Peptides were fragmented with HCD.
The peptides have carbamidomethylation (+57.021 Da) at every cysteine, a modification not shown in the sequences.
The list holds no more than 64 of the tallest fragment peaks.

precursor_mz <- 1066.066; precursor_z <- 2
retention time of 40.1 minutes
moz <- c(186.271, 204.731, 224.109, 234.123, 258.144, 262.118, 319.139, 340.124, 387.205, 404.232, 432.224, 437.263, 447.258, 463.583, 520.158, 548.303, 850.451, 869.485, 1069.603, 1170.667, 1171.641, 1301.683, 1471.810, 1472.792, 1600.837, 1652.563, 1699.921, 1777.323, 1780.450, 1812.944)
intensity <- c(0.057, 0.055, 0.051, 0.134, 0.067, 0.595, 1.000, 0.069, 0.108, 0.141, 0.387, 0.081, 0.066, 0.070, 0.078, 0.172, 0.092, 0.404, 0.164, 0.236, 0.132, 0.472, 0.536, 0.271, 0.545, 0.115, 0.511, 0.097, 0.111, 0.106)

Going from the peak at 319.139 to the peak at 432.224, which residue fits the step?
Peak-to-peak difference 113.085; matches leucine or isoleucine (L/I), residue mass 113.084.

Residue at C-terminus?
The residue is lysine (K).

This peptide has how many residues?
20 residues in total.

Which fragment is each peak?
234.123 = a(2); 258.144 = y(2)-17; 262.118 = b(2); 319.139 = b(3); 404.232 = a(4); 432.224 = b(4); 447.258 = y(4); 548.303 = y(5); 850.451 = y(16)^2+; 869.485 = y(8); 1069.603 = y(10); 1170.667 = y(11); 1301.683 = y(12); 1471.810 = y(14); 1600.837 = y(15); 1699.921 = y(16)

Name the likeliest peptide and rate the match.
NFGIVEGLMTTVHAITATQK, probability 99%

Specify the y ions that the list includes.
y4, y5, y8, y10, y11, y12, y14, y15 and y16.

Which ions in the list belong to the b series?
b2, b3 and b4.